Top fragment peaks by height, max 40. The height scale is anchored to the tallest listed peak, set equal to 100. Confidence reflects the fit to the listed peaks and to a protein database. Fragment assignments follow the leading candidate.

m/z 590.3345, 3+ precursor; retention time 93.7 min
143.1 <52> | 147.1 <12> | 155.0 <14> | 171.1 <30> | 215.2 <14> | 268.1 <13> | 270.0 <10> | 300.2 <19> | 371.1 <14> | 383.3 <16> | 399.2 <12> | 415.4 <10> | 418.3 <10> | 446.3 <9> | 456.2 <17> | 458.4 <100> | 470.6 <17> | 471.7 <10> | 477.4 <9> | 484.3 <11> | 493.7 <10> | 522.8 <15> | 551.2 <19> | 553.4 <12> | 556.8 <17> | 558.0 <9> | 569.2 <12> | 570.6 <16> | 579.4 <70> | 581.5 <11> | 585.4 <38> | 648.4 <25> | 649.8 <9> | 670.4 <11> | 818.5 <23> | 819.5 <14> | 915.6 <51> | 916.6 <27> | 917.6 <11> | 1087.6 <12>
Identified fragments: 458.4 [y9^2+], 143.1 [a2], 915.6 [y9], 171.1 [b2], 916.6 [y9 isotope], 648.4 [y6], 818.5 [y8], 456.2 [b5], 819.5 [y8 isotope], 147.1 [y1], 1087.6 [y11], 493.7 [y10^2+], 446.3 [y4]
ID: AVVDALITAPGLMAEAVK [very high]
Modified residues: none | Error: +0.7 ppm | Intensity explained: 47% | Cleavages seen: 9 of 17 | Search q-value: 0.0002 | Source protein: Glutamine--fructose-6-phosphate aminotransferase [isomerizing] (glmS, A0AAX3WDS7) | Species: Methylorubrum extorquens

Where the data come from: The sample derives from Methylorubrum extorquens PA1. Sample details: strain: PA1; material: bacterial cells; setting: in planta (Arabidopsis thaliana phyllosphere). The protease here was trypsin. The spectra come from Orbitrap Fusion, and fragmentation was by HCD. Expect fragment mass errors of up to 0.5 m/z.